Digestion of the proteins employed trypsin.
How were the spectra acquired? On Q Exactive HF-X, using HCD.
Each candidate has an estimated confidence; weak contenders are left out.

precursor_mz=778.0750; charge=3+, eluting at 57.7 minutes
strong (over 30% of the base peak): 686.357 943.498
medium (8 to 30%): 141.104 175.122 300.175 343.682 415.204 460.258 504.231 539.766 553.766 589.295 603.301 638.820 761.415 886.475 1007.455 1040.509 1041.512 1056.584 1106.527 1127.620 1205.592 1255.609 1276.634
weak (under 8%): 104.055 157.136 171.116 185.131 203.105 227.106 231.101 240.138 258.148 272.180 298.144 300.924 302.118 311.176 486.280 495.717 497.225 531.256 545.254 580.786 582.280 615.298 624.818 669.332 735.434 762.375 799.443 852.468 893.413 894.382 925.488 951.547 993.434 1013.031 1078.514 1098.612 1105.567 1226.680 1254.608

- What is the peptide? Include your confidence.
  INSHYFMNVVAIGSIPEAVDR (99%)

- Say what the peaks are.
  immonium M (104.055), internal-AI-CO (157.136), internal-VA (171.116), y1 (175.122), internal-AI (185.131), internal-PE (227.106), internal-IGS-H2O (240.138), internal-IGS (258.148), b3-NH3 (298.144), y6++ (343.682), y4 (460.258), b8-NH3++ (495.717), b8++ (504.231), b9-NH3++ (545.254), b9++ (553.766), b10++ (603.301), b5 (615.298), b11++ (638.820), y6-NH3 (669.332), y6 (686.357), b6 (762.375), y7 (799.443), y8 (886.475), b7 (893.413), y9-H2O (925.488), y9 (943.498), b8 (1007.455), b19-H2O++ (1013.031), y10 (1056.584), b9 (1106.527), y11 (1127.620), b10 (1205.592), b11 (1276.634)